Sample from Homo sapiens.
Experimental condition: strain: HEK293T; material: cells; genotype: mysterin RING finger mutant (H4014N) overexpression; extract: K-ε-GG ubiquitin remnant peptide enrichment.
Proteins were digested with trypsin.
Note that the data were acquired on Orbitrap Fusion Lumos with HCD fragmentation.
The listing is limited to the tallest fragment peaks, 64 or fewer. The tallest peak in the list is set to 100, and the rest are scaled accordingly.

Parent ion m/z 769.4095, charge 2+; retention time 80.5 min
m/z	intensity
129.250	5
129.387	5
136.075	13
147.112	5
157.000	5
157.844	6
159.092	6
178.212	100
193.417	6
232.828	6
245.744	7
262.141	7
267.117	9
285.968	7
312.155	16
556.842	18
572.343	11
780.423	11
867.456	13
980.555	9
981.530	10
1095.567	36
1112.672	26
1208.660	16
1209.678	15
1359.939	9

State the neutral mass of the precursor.
M = (m/z − 1.00728) × 2 = 1536.804 Da.

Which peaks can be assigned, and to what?
1095.567	y8
312.155	b3-H2O
1208.660	y9
867.456	y6
136.075	imm Y
780.423	y5
980.555	y7
262.141	y2
147.112	y1

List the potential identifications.
ESILDLSK[GG]YIDK
Confidence: near certain
Alternatives: none close

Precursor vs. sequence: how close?
The theoretical value, m/z 769.4090, yields a relative error of +0.6 ppm.